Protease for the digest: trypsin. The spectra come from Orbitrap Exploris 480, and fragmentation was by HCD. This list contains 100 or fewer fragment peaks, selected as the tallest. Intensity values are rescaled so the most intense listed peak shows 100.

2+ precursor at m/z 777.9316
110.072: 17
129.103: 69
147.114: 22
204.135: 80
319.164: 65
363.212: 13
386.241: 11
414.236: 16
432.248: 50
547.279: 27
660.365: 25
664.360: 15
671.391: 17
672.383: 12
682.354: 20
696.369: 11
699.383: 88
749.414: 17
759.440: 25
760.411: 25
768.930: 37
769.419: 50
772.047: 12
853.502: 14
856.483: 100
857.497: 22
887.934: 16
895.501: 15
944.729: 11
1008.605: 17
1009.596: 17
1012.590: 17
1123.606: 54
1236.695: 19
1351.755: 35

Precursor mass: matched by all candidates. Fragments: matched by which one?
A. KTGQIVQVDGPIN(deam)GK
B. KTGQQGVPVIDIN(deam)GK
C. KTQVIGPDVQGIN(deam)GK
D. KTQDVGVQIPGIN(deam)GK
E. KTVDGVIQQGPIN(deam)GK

B: KTGQQGVPVIDIN(deam)GK. How many b and y ions match? 6 for A, 12 for B, 6 for C, 7 for D and 6 for E.

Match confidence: 0.99
Labelled peaks:
ion	m/z
y1	147.114
y2	204.135
y3	319.164
y4	432.248
y5	547.279
y6	660.365
y7	759.440
y8	856.483
y10	1012.590
b7	699.383
b9	895.501
b10	1008.605
b11	1123.606
b12	1236.695
b13	1351.755
y1-H2O	129.103
y4-H2O	414.236
b7-NH3	682.354
b14-NH3++	696.369
a7	671.391
parent-H2O++	768.930
parent-NH3++	769.419